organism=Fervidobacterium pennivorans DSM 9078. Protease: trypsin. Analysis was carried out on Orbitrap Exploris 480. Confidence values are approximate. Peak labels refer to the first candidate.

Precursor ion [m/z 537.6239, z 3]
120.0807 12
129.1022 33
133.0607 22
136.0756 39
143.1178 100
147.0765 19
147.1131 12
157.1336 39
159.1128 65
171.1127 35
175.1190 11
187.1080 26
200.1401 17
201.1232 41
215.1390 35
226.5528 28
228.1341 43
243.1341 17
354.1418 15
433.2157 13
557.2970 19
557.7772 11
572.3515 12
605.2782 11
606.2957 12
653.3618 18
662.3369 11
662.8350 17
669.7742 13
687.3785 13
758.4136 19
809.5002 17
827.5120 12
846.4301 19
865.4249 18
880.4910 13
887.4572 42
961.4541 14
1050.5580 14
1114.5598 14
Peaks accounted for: 147.1131 [y1], 653.3618 [y5], 880.4910 [y7], 1114.5598 [y9], 557.7772 [y9^2], 171.1127 [b2], 129.1022 [y1-18], 1050.5580 [y9-64], 662.3369 [y11-18^2], 662.8350 [y11-17^2], 143.1178 [a2], 136.0756 [imm Y]
Likeliest peptide: GIVQVSM(ox)NLTNYKK (probable, 90%)
PTMs: oxidation on M7 | Elemental formula: C70H119N19O22S | Error: +0.1 ppm | Share of listed intensity explained: 34% | Cleavages seen: 5 of 13 | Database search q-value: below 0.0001 | Protein: glutamate formimidoyltransferase (Ferpe_1011, H9UC77) | Species: Fervidobacterium pennivorans | Precursor neutral mass: 1609.850 Da